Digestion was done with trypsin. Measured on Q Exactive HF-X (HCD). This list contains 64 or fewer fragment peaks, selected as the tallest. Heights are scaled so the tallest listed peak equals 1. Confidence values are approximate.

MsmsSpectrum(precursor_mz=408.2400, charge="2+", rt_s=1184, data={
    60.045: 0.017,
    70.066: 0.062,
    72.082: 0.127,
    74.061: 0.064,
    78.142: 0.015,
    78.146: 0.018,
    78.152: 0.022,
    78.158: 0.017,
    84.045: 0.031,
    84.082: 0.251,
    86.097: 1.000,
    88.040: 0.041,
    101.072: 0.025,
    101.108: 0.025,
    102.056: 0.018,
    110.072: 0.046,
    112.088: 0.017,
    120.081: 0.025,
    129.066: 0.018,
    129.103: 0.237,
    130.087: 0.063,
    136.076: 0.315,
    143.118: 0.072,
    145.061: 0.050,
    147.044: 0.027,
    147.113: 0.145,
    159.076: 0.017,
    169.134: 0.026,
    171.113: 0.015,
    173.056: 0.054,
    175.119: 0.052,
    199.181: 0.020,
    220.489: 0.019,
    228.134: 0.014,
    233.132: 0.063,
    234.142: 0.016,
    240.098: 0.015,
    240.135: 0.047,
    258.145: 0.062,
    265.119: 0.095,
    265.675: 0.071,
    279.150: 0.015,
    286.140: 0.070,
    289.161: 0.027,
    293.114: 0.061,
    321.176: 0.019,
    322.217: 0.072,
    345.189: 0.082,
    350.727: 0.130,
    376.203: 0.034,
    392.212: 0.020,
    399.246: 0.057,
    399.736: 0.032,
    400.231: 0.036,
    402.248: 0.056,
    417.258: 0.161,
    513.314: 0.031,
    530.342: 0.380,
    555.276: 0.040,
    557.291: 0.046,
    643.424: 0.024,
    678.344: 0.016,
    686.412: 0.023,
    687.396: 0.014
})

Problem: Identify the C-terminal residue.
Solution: Lysine, K.

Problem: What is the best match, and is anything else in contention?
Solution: DGIINRK - almost certain, 99%

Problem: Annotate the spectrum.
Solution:
imm. L/I: 86.097
y4: 530.342
imm. K-17: 84.082
y1-18: 129.103
y3: 417.258
y1: 147.113
y6(2+): 350.727
internal-GI-28: 143.118
y5(2+): 322.217
y4(2+): 265.675
b3: 286.140
y1-17: 130.087
a3: 258.145
y3-18: 399.246
b2: 173.056
a2: 145.061
a1: 88.040
y3-17: 400.231
y4-17: 513.314
imm. K: 101.108
y5: 643.424
imm. R-17: 112.088
internal-GI: 171.113
internal-IN: 228.134

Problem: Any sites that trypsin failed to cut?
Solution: After R6; 1 in total.

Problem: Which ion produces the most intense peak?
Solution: The peak at m/z 86.097 belongs to imm. L/I, i.e. the immonium ion of leucine or isoleucine.